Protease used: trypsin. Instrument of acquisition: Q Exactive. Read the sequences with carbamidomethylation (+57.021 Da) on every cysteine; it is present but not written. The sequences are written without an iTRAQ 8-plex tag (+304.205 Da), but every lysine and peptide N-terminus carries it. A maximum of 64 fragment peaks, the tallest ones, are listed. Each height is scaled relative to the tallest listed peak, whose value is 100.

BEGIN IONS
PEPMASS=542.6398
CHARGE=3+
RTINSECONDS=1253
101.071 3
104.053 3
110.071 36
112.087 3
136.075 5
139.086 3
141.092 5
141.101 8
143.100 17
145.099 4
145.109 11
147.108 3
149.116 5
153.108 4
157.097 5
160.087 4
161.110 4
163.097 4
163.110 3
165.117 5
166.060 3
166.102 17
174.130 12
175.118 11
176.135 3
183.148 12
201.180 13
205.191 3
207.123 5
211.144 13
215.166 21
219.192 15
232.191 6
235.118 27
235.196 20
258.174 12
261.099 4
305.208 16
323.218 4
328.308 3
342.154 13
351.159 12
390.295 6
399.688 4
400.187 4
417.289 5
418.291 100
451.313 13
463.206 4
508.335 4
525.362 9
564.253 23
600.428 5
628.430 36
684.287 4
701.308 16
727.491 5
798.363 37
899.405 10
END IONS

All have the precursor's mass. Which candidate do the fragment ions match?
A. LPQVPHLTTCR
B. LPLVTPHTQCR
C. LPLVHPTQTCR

Option B.

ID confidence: firm, 99%
Marked peaks:
101.07	Imm-Q
110.07	Imm-H
112.09	Imm-R-NH3
175.12	y1
183.15	int PL-CO
207.12	int PH-CO
211.14	int PL
235.12	int PH
342.15	y5-H2O(2+)
351.16	y5(2+)
390.30	a1
399.69	y6(2+)
418.29	b1
463.21	y3
564.25	y4
600.43	a3
628.43	b3
684.29	y5-NH3
701.31	y5
727.49	b4
798.36	y6
899.41	y7